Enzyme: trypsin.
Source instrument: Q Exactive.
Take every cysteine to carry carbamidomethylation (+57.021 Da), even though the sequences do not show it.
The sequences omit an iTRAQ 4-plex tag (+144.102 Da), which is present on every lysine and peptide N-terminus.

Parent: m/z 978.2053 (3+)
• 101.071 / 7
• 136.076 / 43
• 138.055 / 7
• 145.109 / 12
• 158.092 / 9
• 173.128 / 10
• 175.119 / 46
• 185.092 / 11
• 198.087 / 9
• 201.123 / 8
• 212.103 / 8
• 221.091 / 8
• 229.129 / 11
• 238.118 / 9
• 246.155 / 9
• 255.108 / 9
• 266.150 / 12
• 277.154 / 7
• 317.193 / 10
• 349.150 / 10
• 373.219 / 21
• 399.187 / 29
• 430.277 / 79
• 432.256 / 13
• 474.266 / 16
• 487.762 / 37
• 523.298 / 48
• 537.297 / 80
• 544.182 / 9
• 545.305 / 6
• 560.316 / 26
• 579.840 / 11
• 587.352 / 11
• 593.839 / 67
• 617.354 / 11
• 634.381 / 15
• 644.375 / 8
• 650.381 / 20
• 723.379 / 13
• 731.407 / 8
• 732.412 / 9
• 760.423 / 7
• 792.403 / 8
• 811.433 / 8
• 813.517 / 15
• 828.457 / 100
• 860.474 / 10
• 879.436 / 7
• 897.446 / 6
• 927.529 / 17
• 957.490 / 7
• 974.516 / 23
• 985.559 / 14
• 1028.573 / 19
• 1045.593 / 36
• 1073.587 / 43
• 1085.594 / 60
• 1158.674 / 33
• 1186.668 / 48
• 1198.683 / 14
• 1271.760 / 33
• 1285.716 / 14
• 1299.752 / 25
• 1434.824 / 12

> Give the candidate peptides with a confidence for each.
{"YGIRPENVIIYGQSIGTVPSVDLAAR": "secure, 99%"}

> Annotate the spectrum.
175.119 [y1+]; 246.155 [y2+]; 317.193 [y3+]; 430.277 [y4+]; 545.305 [y5+]; 644.375 [y6+]; 731.407 [y7+]; 828.457 [y8+]; 927.529 [y9+]; 1028.573 [y10+]; 1085.594 [y11+]; 1198.683 [y12+]; 1285.716 [y13+]; 634.381 [b4+]; 860.474 [b6+]; 974.516 [b7+]; 487.762 [b7++]; 1073.587 [b8+]; 537.297 [b8++]; 1186.668 [b9+]; 593.839 [b9++]; 1299.752 [b10+]; 650.381 [b10++]; 760.423 [b12++]; 158.092 [y1-NH3+]; 229.129 [y2-NH3+]; 811.433 [y8-NH3+]; 617.354 [b4-NH3+]; 957.490 [b7-NH3+]; 1045.593 [a8+]; 1158.674 [a9+]; 1271.760 [a10+]; 173.128 [int(SI-CO)]; 185.092 [int(PS)]; 201.123 [int(SI)]; 221.091 [int(YG)]; 277.154 [int(IY)]; 349.150 [int(YGQ)]; 399.187 [int(PSVD)]; 101.071 [imm(Q)]; 136.076 [imm(Y)]; 145.109 [whole tag]

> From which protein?
Alpha/beta hydrolase domain-containing protein 17B (Abhd17b, Q7M759), residues 157 to 182.

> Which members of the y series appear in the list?
y1, y2, y3, y4, y5, y6, y7, y8, y9, y10, y11, y12 and y13.

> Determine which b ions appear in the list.
b4, b6, b7, b8, b9, b10 and b12.

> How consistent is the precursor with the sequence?
The m/z should be 978.2053 in theory, so the error is 0.0 ppm.